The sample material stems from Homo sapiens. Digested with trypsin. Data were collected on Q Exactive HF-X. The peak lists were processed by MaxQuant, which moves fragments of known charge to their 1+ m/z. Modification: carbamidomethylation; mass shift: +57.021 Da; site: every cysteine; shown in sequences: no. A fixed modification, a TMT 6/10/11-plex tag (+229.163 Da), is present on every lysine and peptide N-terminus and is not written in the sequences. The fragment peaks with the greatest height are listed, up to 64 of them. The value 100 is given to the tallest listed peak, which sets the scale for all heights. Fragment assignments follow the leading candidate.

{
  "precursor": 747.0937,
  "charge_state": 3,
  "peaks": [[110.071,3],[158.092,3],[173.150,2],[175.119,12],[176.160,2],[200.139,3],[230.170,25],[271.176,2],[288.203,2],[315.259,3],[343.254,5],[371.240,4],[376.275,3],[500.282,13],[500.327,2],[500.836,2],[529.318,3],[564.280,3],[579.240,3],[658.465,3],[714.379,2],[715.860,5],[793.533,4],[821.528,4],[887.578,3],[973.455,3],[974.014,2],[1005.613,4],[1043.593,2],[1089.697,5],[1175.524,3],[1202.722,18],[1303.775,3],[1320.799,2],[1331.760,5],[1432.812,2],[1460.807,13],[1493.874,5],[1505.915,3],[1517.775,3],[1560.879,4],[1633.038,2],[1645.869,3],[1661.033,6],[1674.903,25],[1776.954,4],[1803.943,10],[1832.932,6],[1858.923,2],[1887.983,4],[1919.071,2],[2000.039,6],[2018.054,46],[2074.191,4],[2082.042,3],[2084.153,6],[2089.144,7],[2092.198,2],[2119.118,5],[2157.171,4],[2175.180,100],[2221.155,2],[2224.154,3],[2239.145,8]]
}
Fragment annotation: y6 579.240, b2 +AK 658.465, b3 +Y 821.528, b5 +PS 1005.613, b8 +LGQ 1303.775, b9 +K 1661.033, b14 2074.191, a3 793.533, a9 1633.038, tag ion 230.170
What it could be: {"AKYPSLGQKPGGSDF": "75%"}
Precursor neutral mass: 2238.259 Da